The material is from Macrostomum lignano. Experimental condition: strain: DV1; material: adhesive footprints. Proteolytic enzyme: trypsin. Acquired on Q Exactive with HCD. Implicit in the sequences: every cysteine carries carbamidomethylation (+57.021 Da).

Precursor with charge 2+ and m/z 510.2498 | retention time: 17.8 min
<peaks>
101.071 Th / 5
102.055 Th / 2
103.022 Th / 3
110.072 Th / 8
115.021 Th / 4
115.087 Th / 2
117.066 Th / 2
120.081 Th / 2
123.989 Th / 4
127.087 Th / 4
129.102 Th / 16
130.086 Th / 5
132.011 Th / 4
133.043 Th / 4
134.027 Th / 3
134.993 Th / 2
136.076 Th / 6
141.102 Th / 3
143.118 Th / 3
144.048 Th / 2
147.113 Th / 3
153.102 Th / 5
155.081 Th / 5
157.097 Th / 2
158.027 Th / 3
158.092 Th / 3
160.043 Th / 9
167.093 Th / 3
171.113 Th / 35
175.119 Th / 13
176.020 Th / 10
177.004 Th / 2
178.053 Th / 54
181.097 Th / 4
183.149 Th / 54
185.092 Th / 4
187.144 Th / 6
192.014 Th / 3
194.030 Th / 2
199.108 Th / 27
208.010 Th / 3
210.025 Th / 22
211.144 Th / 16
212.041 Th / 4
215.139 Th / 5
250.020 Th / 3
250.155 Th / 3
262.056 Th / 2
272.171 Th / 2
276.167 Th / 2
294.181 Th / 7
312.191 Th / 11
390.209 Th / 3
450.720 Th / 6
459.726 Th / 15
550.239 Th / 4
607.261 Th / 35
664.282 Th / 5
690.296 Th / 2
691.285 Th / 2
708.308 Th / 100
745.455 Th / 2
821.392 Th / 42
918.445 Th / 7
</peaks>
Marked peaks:
  133.043 Imm-C(cam)
  158.092 y1-NH3
  171.113 a2
  175.119 y1
  181.097 b2-H2O
  183.149 internal-PI-CO
  187.144 internal-IT-CO
  199.108 b2
  211.144 internal-PI
  215.139 internal-IT
  276.167 y2
  294.181 b3-H2O
  312.191 b3
  390.209 y3
  450.720 y8-H2O 2+
  459.726 y8 2+
  550.239 y4
  607.261 y5
  690.296 y6-H2O
  691.285 y6-NH3
  708.308 y6
  821.392 y7
  918.445 y8
Proposed peptide: TPITGCNTR
ID confidence: 99%
Also possible: n/a
PTMs: only the fixed ones
Calculated mass: 1018.4866 Da
Error: -1.5 ppm
Explained intensity: 63%
Cleavages seen: 8 of 8
Neutral mass: 1018.485 Da
Stretches of unproven order: none